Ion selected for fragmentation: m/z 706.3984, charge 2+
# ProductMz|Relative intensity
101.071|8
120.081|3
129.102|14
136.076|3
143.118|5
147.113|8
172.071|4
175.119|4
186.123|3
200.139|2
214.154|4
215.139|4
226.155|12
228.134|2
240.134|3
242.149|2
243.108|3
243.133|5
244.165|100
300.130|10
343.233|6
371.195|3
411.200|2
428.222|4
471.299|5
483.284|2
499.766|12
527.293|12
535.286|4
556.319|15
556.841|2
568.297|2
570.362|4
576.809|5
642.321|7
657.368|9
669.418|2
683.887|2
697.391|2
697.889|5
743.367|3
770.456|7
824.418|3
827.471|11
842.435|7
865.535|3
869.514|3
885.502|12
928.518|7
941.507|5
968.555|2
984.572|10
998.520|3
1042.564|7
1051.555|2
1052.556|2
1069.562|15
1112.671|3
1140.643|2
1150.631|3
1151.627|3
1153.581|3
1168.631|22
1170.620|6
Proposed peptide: (+57.02)-GGQKVDTVVGAVPK 0.65
Peaks accounted for:
imm. Q: 101.07
y1-H2O: 129.10
y1: 147.11
b2: 172.07
y2-H2O: 226.16
int(VGA): 228.13
y2: 244.17
b3: 300.13
y3: 343.23
b4-NH3: 411.20
b4: 428.22
b10²⁺: 499.77
b5: 527.29
b11²⁺: 535.29
y11²⁺: 556.84
y6: 570.36
b6: 642.32
prec-H2O²⁺: 697.39
prec-NH3²⁺: 697.89
b7: 743.37
b8-H2O: 824.42
b8: 842.44
y9: 885.50
b9: 941.51
y10: 984.57
b10: 998.52
b11-H2O: 1051.56
b11-H2O 13C: 1052.56
b11: 1069.56
y11: 1112.67
a12: 1140.64
b12-H2O: 1150.63
b12-H2O 13C: 1151.63
b12: 1168.63

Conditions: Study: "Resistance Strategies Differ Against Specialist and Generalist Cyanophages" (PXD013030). Experimental condition: organism: Synechococcus; treatment: cyanophage infection. Peptides were generated by digestion with trypsin. Measured on Q Exactive (HCD).